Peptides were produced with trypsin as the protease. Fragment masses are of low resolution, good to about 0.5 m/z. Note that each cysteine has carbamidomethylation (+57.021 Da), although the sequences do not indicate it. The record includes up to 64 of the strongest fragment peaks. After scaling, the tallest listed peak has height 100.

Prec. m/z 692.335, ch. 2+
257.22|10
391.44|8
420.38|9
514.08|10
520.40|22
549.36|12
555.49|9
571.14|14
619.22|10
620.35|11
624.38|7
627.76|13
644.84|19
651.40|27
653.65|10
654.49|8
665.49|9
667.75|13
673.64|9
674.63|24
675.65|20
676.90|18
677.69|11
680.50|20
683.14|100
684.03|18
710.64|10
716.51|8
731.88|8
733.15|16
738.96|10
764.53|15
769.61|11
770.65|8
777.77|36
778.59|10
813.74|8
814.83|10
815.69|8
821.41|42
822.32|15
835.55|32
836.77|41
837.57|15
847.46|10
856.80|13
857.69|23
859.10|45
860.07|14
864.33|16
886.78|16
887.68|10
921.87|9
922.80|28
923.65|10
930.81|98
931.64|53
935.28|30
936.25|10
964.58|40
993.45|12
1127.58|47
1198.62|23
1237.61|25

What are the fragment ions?
y3+ +MIK	391.44
y4+ +E	520.40
y5+ +M	651.40
y6+ +L	764.53
y7+ +A	835.55
y8+ +E	964.58
y9+ +Y	1127.58
y10+ +A	1198.62
b3+ +NAA	257.22
b4+ +Y	420.38
b5+ +E	549.36
b6+ +A	620.35
b8+ +LM	864.33
b9+ +E	993.45
b11+ +MI	1237.61
b8-NH3+	847.46
precursor-H2O++	683.14

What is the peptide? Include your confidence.
NAAYEALMEMIK
Estimated confidence: 99%

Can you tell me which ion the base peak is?
Peak m/z 683.14 -> precursor-H2O++: the whole peptide after loss of water.

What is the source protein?
Importin subunit beta-1 (CGI_10019491, K1R2V1), residues 624 to 635 (other genes whose proteins hold it: 7).

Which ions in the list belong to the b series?
b3, b4, b5, b6, b8, b9 and b11.

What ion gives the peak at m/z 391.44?
The identity of the m/z 391.44 peak is y3+: the last 3 residues (MIK), charge 1+.